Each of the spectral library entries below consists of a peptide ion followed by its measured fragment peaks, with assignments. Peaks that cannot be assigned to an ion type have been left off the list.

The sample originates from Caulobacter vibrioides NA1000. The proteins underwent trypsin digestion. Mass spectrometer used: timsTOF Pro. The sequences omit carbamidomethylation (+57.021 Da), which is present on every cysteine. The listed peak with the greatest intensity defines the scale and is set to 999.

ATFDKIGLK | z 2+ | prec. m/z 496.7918
242.185	60	y2-H2O
317.217	187	y3
328.709	50	y6-NH3++
391.199	92	int FDK
415.227	51	b8-NH3++
430.300	265	y4
435.188	51	b4
461.269	50	y8++
558.402	211	y5
673.422	591	y6
733.393	176	b7
820.490	999	y7
903.532	130	y8-H2O
921.547	77	y8
992.580	542	precursor
Assignment confidence: secure, 99%

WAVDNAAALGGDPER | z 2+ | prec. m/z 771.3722
230.125	40	a2
258.122	193	b2
357.190	84	b3
401.213	155	y3
640.281	99	b6-NH3
657.300	47	b6
711.306	160	b7-NH3
743.370	155	y7
782.353	43	b8-NH3
814.405	390	y8
885.441	501	y9
895.430	113	b9-NH3
956.479	95	y10
1185.556	232	y12
1541.735	999	precursor
Assignment confidence: secure, 99%

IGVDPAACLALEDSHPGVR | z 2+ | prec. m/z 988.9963
385.208	14	b4
428.258	49	y4
553.299	13	b6
565.320	22	y5
584.287	11	int PAACLA
624.338	16	b7
652.352	52	y6
767.370	20	y7
784.361	20	b8
896.425	17	y8
897.452	21	b9
968.483	21	b10
1009.502	20	y9
1080.552	35	y10
1424.710	20	y13
1592.784	115	y15
1707.815	29	y16
1976.984	999	precursor
Assignment confidence: secure, 99%